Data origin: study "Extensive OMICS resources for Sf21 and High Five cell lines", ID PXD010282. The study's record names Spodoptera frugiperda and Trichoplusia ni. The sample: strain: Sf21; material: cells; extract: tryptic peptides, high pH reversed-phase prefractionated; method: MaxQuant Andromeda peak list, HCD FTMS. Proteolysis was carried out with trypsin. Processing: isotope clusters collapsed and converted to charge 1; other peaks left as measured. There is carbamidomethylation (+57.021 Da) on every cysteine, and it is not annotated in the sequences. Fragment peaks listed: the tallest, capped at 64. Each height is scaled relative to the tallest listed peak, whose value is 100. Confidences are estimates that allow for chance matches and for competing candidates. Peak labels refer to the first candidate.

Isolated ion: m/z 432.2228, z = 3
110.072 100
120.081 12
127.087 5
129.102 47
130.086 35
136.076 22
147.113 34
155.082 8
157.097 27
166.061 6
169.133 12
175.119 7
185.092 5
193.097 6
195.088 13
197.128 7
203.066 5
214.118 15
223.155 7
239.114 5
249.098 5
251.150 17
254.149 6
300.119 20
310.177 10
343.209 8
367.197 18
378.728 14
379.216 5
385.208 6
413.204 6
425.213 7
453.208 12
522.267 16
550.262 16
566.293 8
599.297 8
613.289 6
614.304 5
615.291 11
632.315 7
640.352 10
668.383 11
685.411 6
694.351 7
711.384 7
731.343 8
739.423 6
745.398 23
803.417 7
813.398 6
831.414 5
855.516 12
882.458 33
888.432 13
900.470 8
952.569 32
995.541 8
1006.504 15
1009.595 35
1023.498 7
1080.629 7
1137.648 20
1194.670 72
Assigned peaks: 110.072 is imm. H | 129.102 is y1-H2O | 130.086 is y1-NH3 | 136.076 is imm. Y | 147.113 is y1 | 157.097 is a2 | 185.092 is b2 | 195.088 is internal HG | 203.066 is internal SD | 223.155 is internal LH-CO | 251.150 is internal LH | 300.119 is b3 | 310.177 is y2 | 367.197 is y3 | 385.208 is a4 | 413.204 is b4 | 453.208 is internal SDLH | 522.267 is a5 | 550.262 is b5 | 615.291 is y5-NH3 | 632.315 is y5 | 745.398 is y6 | 882.458 is y7 | 995.541 is y8
Top candidate: PSDLHLQHGYK
Confidence: confident
Other contenders: none
Mods: none
Calculated monoisotopic mass: 1293.6466 Da
Error: -0.0 ppm
Share of listed intensity explained: 53%
Backbone bonds with an ion: 8 of 10
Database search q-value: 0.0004
Order not fixed by the main ion series: P1-S2, Q7-H8